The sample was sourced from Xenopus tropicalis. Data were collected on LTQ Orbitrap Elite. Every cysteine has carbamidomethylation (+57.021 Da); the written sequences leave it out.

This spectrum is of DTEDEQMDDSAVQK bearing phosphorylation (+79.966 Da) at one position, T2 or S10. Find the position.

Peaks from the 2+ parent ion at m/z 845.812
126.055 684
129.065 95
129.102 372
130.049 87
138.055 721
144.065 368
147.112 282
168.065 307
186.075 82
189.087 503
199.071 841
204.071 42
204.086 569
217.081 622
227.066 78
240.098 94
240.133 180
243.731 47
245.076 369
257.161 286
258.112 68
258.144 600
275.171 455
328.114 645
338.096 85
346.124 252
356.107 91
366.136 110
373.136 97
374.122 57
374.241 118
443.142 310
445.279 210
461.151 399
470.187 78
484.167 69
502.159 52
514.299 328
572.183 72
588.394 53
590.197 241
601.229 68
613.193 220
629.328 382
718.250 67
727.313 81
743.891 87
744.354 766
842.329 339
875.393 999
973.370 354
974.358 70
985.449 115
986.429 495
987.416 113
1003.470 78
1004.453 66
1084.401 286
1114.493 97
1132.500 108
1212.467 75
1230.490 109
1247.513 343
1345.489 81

The modification is placed on S10, which gives DTEDEQMDDS(ph)AVQK. Ion evidence (b2 at 217.081, b4 at 461.151 and y8 at 973.370) fits S10, not T2.

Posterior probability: 99%
Ions assigned: 129.10 -> y1-H2O | 147.11 -> y1 | 189.09 -> a2 | 199.07 -> b2-H2O | 217.08 -> b2 | 227.07 -> internal ED-H2O | 240.10 -> internal EQ-H2O | 245.08 -> internal ED | 257.16 -> y2-H2O | 258.11 -> internal EQ | 258.14 -> y2-NH3 | 275.17 -> y2 | 328.11 -> b3-H2O | 346.12 -> b3 | 356.11 -> internal EDE-H2O | 373.14 -> internal DEQ | 374.12 -> internal EDE | 374.24 -> y3 | 443.14 -> b4-H2O | 445.28 -> y4 | 461.15 -> b4 | 514.30 -> y5-H3PO4 | 572.18 -> b5-H2O | 590.20 -> b5 | 629.33 -> y6-H3PO4 | 718.25 -> b6 | 727.31 -> y6 | 744.35 -> y7-H3PO4 | 842.33 -> y7 | 875.39 -> y8-H3PO4 | 973.37 -> y8 | 974.36 -> y8 isotope | 1084.40 -> y9-NH3 | 1132.50 -> y10-H3PO4 | 1212.47 -> y10-H2O | 1230.49 -> y10 | 1247.51 -> y11-H3PO4 | 1345.49 -> y11